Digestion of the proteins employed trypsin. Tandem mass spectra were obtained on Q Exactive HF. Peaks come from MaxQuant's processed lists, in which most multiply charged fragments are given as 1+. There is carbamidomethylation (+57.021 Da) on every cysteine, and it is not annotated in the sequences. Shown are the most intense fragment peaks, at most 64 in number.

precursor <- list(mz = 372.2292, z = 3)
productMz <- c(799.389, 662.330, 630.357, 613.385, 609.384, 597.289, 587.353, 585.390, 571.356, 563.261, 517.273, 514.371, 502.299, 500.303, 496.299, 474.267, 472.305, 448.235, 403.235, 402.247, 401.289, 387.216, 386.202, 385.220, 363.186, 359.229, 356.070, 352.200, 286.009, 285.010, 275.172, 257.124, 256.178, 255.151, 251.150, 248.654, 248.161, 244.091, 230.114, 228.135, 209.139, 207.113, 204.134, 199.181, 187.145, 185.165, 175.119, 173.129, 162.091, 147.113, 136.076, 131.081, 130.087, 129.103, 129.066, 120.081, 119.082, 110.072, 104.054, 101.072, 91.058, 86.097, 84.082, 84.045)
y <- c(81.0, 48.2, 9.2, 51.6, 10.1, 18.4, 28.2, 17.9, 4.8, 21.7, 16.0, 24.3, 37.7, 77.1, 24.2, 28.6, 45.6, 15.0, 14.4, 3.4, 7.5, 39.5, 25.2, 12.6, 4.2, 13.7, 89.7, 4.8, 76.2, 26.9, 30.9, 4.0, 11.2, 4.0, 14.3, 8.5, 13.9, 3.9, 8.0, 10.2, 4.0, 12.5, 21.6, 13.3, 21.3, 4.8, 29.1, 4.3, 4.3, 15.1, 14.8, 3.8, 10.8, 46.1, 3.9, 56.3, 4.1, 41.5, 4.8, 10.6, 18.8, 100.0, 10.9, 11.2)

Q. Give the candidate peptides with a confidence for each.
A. RVMLLVQAGK
Posterior probability: 0.99

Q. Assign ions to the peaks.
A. imm Q-NH3 84.045, imm K-NH3 84.082, imm L/I 86.097, imm Q 101.072, imm M 104.054, b(2)-NH3^2+ 120.081, y(1)-H2O 129.103, y(1)-NH3 130.087, y(1) 147.113, y(2) 204.134, b(2) 256.178, QAG internal 257.124, y(3) 275.172, a(3) 359.229, y(4)-H2O 385.220, y(4)-NH3 386.202, b(3) 387.216, y(4) 403.235, a(4) 472.305, b(4) 500.303, y(5) 502.299, a(5) 585.390, b(5) 613.385